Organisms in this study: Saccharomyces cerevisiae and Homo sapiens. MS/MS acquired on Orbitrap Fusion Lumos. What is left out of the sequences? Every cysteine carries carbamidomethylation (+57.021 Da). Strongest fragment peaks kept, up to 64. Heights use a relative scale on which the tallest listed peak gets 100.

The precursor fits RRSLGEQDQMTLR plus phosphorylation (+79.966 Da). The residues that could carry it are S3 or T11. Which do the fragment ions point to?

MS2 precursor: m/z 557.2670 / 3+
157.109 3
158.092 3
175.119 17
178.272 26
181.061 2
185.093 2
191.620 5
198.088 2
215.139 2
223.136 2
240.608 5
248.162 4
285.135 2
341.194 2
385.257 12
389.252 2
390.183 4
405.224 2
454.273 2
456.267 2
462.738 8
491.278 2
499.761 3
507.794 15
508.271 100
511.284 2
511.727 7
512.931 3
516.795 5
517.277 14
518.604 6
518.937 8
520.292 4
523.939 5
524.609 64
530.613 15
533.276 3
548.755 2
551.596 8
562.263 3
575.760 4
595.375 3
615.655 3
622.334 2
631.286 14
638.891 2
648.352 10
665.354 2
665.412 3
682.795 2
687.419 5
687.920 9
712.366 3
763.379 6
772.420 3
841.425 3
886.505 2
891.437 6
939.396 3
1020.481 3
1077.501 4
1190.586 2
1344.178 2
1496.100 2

Result: site S3, RRS[+79.9663]LGEQDQMTLR. The fragment evidence, b8^2 at 511.727, y5 at 648.352 and y6 at 763.379, agrees with S3 but not with T11.

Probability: 0.99
Peak labels: b2^2 (157.11), y1-NH3 (158.09), y1 (175.12), b3-H3PO4^2 (191.62), b3^2 (240.61), b4-H3PO4^2 (248.16), b6-H3PO4^2 (341.19), y3 (389.25), b6^2 (390.18), b7-H3PO4^2 (405.22), b8-H3PO4^2 (462.74), b8^2 (511.73), y4 (520.29), prec-H3PO4^3 (524.61), prec-NH3^3 (551.60), b9^2 (575.76), y5 (648.35), b11-H2O^2 (682.80), y6 (763.38), y7 (891.44), y8 (1020.48), y9 (1077.50), y10 (1190.59)